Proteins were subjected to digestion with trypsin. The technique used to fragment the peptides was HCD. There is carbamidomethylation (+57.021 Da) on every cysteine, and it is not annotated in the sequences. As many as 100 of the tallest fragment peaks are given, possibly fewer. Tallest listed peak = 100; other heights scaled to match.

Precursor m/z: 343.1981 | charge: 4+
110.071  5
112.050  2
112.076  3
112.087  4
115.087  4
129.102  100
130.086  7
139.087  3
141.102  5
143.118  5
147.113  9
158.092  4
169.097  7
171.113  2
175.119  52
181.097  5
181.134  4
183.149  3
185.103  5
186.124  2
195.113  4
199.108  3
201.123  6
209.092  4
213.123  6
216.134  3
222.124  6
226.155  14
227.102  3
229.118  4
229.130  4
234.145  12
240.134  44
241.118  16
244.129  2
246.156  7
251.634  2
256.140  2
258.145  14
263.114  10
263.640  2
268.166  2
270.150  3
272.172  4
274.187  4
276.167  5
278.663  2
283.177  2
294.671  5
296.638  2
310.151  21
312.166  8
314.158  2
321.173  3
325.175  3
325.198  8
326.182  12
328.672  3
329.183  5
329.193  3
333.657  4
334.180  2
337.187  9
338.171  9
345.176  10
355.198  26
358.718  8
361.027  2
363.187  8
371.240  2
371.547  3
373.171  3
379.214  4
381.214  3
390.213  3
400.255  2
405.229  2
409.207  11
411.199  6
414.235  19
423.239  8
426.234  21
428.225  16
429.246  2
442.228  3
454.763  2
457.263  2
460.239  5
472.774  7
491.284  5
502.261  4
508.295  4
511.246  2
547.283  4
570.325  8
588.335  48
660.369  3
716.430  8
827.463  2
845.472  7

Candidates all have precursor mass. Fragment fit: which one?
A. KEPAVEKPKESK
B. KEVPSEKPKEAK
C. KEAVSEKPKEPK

Answer: A

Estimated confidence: near certain, 99%
Assignments:
129.102 → y1-H2O+
130.086 → y1-NH3+
143.118 → internal AV-CO
147.113 → y1+
169.097 → b3-H2O++
171.113 → internal AV
199.108 → internal EP-CO
201.123 → internal VE-CO
209.092 → internal EP-H2O
216.134 → y2-H2O+
226.155 → internal KP
227.102 → internal EP
229.118 → internal VE
234.145 → y2+
240.134 → b2-H2O+
241.118 → b2-NH3+
258.145 → b2+
268.166 → internal PAV
294.671 → y5++
337.187 → b3-H2O+
338.171 → b3-NH3+
345.176 → y3-H2O+
355.198 → b3+
358.718 → y6++
363.187 → y3+
371.547 → y10+++
409.207 → b4-NH3+
414.235 → y7-H2O++
423.239 → y7++
426.234 → b4+
442.228 → internal PKES
457.263 → precursor+++
472.774 → y8++
491.284 → y4+
508.295 → y9++
570.325 → y5-H2O+
588.335 → y5+
716.430 → y6+
827.463 → y7-H2O+
845.472 → y7+